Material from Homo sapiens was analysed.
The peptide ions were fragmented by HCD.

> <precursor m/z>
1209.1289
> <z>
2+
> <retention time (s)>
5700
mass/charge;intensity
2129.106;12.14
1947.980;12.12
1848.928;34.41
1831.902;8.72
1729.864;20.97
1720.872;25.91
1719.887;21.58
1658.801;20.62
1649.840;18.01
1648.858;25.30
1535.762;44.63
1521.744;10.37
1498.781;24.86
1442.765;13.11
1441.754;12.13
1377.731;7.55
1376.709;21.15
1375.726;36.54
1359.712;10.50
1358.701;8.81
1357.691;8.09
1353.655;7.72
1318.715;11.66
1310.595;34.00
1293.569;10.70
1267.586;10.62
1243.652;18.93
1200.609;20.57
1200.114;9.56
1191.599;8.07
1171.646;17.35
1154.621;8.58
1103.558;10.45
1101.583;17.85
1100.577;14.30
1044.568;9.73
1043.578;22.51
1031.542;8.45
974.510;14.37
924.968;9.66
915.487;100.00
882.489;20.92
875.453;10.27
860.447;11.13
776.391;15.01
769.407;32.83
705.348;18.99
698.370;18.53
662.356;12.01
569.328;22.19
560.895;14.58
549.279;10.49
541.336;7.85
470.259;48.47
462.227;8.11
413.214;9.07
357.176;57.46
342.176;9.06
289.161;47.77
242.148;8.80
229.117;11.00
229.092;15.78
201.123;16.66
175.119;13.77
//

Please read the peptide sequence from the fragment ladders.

Precursor at m/z 1209.1289 and 2+, hence neutral mass 2416.243 Da.

Reading from the C-terminal end, the y series starts at water plus a proton (19.018):
y1 175.119: +156.101 = R
y2 289.161: +114.042 = N
y(n) 705.348: +416.187 = a gap of unknown composition
y(n) 915.487: +210.139 = possibly L/I + P
y(n) 1043.578: +128.091 = K
y(n) 1171.646: +128.068 = Q
y(n) 1318.715: +147.069 = F
y(n) 1375.726: +57.011 = G
y(n) 1535.762: +160.036 = C(+57.02)
y(n) 1648.858: +113.096 = L/I
y(n) 1719.887: +71.029 = A
y(n) 1848.928: +129.041 = E
y(n) 1947.980: +99.052 = V
Last y ion to whole peptide (MH+): 469.27 = a gap of unknown composition

From a start of one proton (1.007), the b ions read from the N-terminal end:
b2 229.117: +228.110 = possibly D + L/I, or E + V, or M + P
b3 357.176: +128.059 = Q
b4 470.259: +113.083 = L/I
b5 569.328: +99.069 = V
b6 698.370: +129.042 = E
b7 769.407: +71.037 = A
b8 882.489: +113.082 = L/I
b(n) 2129.106: +1246.617 = a gap of unknown composition
How far from the last b ion to MH+ minus water? 270.13 = possibly N + R

What the steps support is <228.110>QLVEALC[Carbamidomethyl]GFQK<210.139><416.187>NR; they leave the rest open. Each L may be isoleucine.

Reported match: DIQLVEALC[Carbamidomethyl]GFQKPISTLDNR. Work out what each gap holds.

- DI: calculated 228.111, observed 228.110
- PI: calculated 210.137, observed 210.139
- STLD: calculated 416.191, observed 416.187
Its calculated mass is 2416.242 Da, and the precursor gives 2416.243.

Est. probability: 99%
Ion assignments: y8 = 915.487; b3 = 357.176; b4 = 470.259; y2 = 289.161; y13 = 1535.762; y12 = 1375.726; y16 = 1848.928; b7 = 769.407; y14 = 1648.858; y9 = 1043.578; b5 = 569.328; y15 = 1719.887; b8 = 882.489; prec-17^2 = 1200.609; y6 = 705.348; b6 = 698.370; y10 = 1171.646; a2 = 201.123; y17^2 = 974.510; y1 = 175.119; b19 = 2129.106; y17 = 1947.980; y11 = 1318.715; y15^2 = 860.447; b2 = 229.117; y12-17 iso1 = 1359.712; y16^2 = 924.968; prec-18^2 = 1200.114; y12-17 = 1358.701; int. IQ = 242.148; y16-17 = 1831.902; y10-17 = 1154.621; a5 = 541.336